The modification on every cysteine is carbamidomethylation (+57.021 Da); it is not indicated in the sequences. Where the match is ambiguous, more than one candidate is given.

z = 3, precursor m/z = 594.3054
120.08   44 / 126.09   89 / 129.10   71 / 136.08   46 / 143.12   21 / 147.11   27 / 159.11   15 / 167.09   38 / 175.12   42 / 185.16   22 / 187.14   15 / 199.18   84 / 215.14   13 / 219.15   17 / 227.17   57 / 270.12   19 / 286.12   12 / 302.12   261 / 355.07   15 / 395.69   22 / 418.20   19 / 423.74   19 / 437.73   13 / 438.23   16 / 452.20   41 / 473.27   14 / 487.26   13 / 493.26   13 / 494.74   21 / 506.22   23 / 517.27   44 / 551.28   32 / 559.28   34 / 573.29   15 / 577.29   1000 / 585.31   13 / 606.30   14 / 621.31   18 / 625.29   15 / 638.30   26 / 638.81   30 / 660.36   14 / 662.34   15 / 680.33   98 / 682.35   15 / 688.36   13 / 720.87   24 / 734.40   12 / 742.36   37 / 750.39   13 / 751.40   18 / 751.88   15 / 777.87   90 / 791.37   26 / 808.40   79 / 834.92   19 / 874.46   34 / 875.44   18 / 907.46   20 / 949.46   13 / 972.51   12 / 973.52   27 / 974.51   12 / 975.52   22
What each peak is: y1 (175.12), y3 (418.20), y4 (517.27), y5 (680.33), y6 (808.40), y7 (907.46), b8 (874.46), b8++ (437.73), b9 (973.52), b9++ (487.26), b12++ (682.35), y6-NH3 (791.37), y6-H2O++ (395.69), y12-NH3++ (720.87), a2 (159.11), imm. F (120.08), imm. Y (136.08)
Candidates, best first:
1. SVHKGFAFVQYVNER | high, 85%
Modifications: none
Elemental formula: C82H121N23O22
Monoisotopic mass: 1779.9057 Da
Source protein: Heterogeneous nuclear ribonucleoproteins C1/C2 (HNRNPC, P07910)
Residues: 47-61
Organism: Homo sapiens
Termini: one end was not made by the enzyme
Order taken from the database: S1-F8, N13-E14

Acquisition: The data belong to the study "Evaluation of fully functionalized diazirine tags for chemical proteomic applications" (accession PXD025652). The sample was sourced from Homo sapiens. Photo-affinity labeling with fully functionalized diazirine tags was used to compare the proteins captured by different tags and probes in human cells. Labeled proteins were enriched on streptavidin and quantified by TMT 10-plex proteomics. The enzyme used for digestion was trypsin. The peptide ions were fragmented by HCD; the mass spectrometer was Orbitrap Fusion Lumos.